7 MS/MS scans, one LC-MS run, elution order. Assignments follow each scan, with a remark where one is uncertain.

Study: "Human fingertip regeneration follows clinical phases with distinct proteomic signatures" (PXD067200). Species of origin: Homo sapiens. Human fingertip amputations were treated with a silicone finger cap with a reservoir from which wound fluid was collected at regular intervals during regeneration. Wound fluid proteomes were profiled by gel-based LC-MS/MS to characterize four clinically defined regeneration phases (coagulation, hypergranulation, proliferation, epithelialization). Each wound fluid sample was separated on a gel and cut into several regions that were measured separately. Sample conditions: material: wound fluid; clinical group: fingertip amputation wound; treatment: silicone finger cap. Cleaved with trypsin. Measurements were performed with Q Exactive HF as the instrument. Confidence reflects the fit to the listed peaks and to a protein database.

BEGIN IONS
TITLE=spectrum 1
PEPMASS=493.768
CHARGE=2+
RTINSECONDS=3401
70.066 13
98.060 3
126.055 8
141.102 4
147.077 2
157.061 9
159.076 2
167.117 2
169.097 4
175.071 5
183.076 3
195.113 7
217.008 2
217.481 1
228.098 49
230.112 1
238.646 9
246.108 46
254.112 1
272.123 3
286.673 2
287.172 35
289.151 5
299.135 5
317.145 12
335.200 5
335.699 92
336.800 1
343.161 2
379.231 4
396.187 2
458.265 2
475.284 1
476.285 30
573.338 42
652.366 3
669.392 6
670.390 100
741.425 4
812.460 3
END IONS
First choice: unknown

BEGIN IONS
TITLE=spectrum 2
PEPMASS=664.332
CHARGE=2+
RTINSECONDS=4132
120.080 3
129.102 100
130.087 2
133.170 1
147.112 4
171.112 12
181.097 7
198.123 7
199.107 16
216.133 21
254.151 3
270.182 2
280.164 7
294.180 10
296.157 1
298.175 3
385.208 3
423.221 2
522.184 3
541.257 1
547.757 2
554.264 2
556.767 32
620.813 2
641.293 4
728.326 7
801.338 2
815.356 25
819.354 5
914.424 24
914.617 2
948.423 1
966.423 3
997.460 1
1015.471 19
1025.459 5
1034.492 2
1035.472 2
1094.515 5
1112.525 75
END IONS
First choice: SKPTVSSSMEFK (99%)
Theoretical neutral mass: 1326.6490 Da
Share of listed intensity explained: 88%
Explained peaks: 147.112 y1; 294.180 y2; 423.221 y3; 554.264 y4; 641.293 y5; 728.326 y6; 815.356 y7; 914.424 y8; 1015.471 y9; 1112.525 y10; 556.767 y10^2; 620.813 y11^2; 216.133 b2; 129.102 y1-H2O; 130.087 y1-NH3; 997.460 y9-H2O; 1094.515 y10-H2O; 547.757 y10-H2O^2; 198.123 b2-H2O; 199.107 b2-NH3; 296.157 b3-NH3; 280.164 internal PTV-H2O; 298.175 internal PTV; 385.208 internal PTVS; 120.080 immonium F

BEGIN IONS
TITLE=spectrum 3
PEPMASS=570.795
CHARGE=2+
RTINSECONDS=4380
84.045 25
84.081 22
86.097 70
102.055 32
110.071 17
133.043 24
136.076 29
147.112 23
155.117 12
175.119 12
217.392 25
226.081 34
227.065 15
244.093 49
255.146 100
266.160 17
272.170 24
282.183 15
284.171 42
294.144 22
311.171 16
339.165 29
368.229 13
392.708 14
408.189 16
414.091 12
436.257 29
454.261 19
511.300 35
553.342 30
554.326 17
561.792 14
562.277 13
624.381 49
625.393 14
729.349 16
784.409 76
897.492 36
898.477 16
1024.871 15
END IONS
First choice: ENLC[+57.0215]LNLHK (99%)
Theoretical neutral mass: 1139.5757 Da
Share of listed intensity explained: 59%
Explained peaks: 147.112 y1; 284.171 y2; 511.300 y4; 624.381 y5; 784.409 y6; 392.708 y6^2; 897.492 y7; 244.093 b2; 266.160 y2-H2O; 226.081 b2-H2O; 227.065 b2-NH3; 339.165 b3-H2O; 102.055 a1; 561.792 parent-H2O^2; 562.277 parent-NH3^2; 84.045 immonium E-H2O; 84.081 immonium K-NH3; 86.097 immonium L/I; 110.071 immonium H; 133.043 immonium C(cam)

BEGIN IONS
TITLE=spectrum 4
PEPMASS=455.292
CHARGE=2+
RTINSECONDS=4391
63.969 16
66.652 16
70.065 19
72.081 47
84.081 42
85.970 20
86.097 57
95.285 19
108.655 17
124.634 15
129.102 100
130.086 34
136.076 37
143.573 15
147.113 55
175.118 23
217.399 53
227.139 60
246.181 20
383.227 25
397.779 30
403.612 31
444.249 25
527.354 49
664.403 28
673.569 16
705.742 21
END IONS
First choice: no confident match

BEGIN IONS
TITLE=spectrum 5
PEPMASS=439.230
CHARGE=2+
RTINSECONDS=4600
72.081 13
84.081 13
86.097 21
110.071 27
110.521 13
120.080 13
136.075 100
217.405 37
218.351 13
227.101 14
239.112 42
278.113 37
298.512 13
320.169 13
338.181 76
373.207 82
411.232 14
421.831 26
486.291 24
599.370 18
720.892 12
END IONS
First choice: no peptide assigned

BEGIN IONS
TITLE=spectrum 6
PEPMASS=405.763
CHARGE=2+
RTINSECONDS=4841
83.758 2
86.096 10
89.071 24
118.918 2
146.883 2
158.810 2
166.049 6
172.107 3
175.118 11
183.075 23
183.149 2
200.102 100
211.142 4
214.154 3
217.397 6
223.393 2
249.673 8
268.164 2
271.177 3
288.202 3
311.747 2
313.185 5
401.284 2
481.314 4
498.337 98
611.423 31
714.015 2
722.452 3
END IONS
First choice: AQIPILR (99%)
Theoretical neutral mass: 809.5123 Da
Share of listed intensity explained: 85%
Explained peaks: 175.118 y1; 288.202 y2; 401.284 y3; 498.337 y4; 249.673 y4^2; 611.423 y5; 200.102 b2; 313.185 b3; 271.177 y2-NH3; 481.314 y4-NH3; 722.452 y6-NH3; 183.075 b2-NH3; 172.107 a2; 183.149 internal IP-CO; 211.142 internal IP; 86.096 immonium L/I

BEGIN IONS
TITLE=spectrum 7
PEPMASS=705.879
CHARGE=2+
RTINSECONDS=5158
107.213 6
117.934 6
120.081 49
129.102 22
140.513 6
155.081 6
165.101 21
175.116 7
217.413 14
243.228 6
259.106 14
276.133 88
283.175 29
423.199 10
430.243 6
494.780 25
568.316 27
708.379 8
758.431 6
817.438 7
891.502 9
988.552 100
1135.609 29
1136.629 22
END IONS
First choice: FQFPGKPGIYTR (90%)
Theoretical neutral mass: 1409.7456 Da
Share of listed intensity explained: 71%
Explained peaks: 175.116 y1; 891.502 y8; 988.552 y9; 494.780 y9^2; 568.316 y10^2; 276.133 b2; 423.199 b3; 259.106 b2-NH3; 155.081 internal PG; 283.175 internal PGK; 430.243 internal FPGK; 120.081 immonium F